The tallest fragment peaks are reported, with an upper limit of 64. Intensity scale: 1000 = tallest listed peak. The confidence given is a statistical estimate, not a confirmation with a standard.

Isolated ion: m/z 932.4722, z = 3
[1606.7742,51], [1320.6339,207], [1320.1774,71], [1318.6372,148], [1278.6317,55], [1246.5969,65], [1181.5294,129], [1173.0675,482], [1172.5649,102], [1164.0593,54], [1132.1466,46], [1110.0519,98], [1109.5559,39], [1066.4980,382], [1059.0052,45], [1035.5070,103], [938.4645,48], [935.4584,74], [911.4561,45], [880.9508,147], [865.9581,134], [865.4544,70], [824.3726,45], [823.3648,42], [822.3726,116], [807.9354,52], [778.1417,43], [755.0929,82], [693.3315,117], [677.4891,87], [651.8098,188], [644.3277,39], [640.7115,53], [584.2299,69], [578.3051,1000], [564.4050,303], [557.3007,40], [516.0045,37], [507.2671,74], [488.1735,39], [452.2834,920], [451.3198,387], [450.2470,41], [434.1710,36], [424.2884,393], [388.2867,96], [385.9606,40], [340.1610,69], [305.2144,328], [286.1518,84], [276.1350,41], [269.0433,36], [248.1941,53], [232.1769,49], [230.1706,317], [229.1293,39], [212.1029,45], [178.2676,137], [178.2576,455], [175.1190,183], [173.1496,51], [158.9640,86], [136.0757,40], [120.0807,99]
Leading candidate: (+304.21)-FPNQEDFK(+304.21)DMIEDAGFQR (very strong, 99%)
PTMs: a TMTpro tag on the N-terminus and a TMTpro tag on K8
Formula: C112[13C]14H189N27[15N]4O38S
Calculated monoisotopic mass: 2794.3882 Da
Precursor error: +2.4 ppm
Matched intensity: 55%
Bond coverage: 12 of 17
Measured neutral mass: 2794.395 Da
Ions assigned: 120.0807 = immonium F | 175.1190 = y1 | 212.1029 = internal-PN | 276.1350 = internal-FQ | 286.1518 = y2-NH3 | 305.2144 = tag ion | 340.1610 = internal-PNQ | 424.2884 = a1 | 450.2470 = y3 | 452.2834 = b1 | 507.2671 = y4 | 578.3051 = y5 | 584.2299 = internal-PNQED | 693.3315 = y6 | 807.9354 = b8²⁺ | 822.3726 = y7 | 865.4544 = b9²⁺ | 865.9581 = b9²⁺ M+1 | 880.9508 = y12²⁺ | 935.4584 = y8 | 938.4645 = y13²⁺ | 1035.5070 = b6 | 1066.4980 = y9 | 1109.5559 = b13²⁺ | 1110.0519 = b13²⁺ M+1 | 1164.0593 = y17-NH3²⁺ | 1172.5649 = y17²⁺ | 1181.5294 = y10

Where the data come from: The sample material stems from Mus musculus. Recorded for this sample: material: heart. Cleavage enzyme: trypsin. Which instrument and fragmentation? Orbitrap Fusion Lumos and HCD.